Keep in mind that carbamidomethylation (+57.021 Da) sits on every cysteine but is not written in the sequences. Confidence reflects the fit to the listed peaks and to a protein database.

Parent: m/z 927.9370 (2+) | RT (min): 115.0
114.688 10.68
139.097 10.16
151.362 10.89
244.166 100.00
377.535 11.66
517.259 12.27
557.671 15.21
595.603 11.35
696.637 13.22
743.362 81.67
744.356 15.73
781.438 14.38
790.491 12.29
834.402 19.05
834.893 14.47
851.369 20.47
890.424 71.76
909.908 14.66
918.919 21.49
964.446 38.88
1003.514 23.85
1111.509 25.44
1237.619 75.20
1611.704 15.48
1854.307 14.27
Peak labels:
y2: 244.166
y7: 743.362
y11: 1237.619
y8: 890.424
b10: 964.446
b11: 1111.509
y9: 1003.514
precursor-NH3^2+: 918.919
b9: 851.369
y16^2+: 834.402
y5: 517.259
Match: GEGGTTNPHIFPEGSEPK at M+1
Chance of being right: 0.90
Calculated monoisotopic mass: 1852.8592 Da
Intensity explained: 73%
Bond coverage: 7 of 17
Precursor neutral mass: 1853.859 Da (M+1 peak)

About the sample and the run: Material from Homo sapiens was analysed. Sample details: strain: HCT116; material: cells; medium: SILAC RPMI 1640 with dialysed fetal bovine serum; method: triple SILAC, Q Exactive DDA Top12 proteome. The digestion used trypsin. Fragmentation by HCD.